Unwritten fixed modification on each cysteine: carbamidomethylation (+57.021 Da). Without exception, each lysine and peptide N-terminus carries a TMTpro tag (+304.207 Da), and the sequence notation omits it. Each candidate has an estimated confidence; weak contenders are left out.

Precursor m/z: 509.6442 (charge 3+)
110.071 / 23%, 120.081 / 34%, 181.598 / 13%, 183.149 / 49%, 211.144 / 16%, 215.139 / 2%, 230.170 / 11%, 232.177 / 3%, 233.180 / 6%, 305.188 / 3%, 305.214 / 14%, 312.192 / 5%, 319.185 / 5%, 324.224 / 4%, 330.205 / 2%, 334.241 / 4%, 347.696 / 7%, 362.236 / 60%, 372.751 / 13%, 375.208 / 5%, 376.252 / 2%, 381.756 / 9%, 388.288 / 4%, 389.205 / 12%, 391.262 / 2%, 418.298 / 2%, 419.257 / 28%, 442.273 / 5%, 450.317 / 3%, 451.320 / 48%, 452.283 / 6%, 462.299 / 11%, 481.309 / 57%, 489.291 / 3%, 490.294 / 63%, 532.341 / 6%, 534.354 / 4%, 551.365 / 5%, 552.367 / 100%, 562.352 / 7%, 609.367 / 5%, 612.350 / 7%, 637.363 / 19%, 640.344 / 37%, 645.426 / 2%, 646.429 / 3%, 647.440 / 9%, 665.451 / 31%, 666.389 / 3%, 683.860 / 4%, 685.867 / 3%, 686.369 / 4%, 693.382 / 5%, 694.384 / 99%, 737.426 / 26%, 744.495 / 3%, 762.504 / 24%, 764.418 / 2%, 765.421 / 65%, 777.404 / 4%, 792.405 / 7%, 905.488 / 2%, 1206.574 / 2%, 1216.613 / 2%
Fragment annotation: 451.320 y1 +K, 552.367 y2 +T, 665.451 y3 +L, 762.504 y4 +P, 381.756 y4²⁺, 419.257 b1 +N, 490.294 b2 +A, 637.363 b3 +F, 694.384 b4 +G, 765.421 b5 +A, 534.354 y2-H2O, 647.440 y3-H2O, 324.224 y3-H2O²⁺, 744.495 y4-H2O, 372.751 y4-H2O²⁺, 391.262 a1, 462.299 a2, 609.367 a3, 666.389 a4, 737.426 a5, 183.149 PL-CO internal, 211.144 PL internal, 215.139 LT internal, 312.192 PLT internal, 120.081 imm(F), 305.214 intact tag
Call: NAFGAPLTK, very high, 99%
PTMs: only the fixed ones; Mass error: -0.4 ppm; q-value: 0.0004; Source protein: Short-chain specific acyl-CoA dehydrogenase, mitochondrial (Acads, Q07417); Species: Mus musculus; Precursor neutral mass: 1525.911 Da; Order not fixed by the main ion series: none

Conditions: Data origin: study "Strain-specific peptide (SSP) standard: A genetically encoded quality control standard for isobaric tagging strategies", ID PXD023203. The sample under study is from Mus musculus. A TMTpro 16-plex reference sample built from liver proteomes of eight genetically divergent mouse strains serves as a standard to measure reporter-ion interference, using peptides carrying strain-specific missense variants. The same mixed standard was injected in triplicate with three acquisition methods (high-resolution MS2, SPS-MS3, real-time-search MS3), each with and without FAIMS ion mobility. Sample details: material: liver; mixed channels: liver from 8 mouse strains (129S1/SvImJ, A/J, C57BL/6J, CAST/EiJ, NOD/ShiLtJ, NZO/HlLtJ, PWK/PhJ, WSB/EiJ). Protein digestion was performed with trypsin. Acquisition: HCD on Orbitrap Eclipse.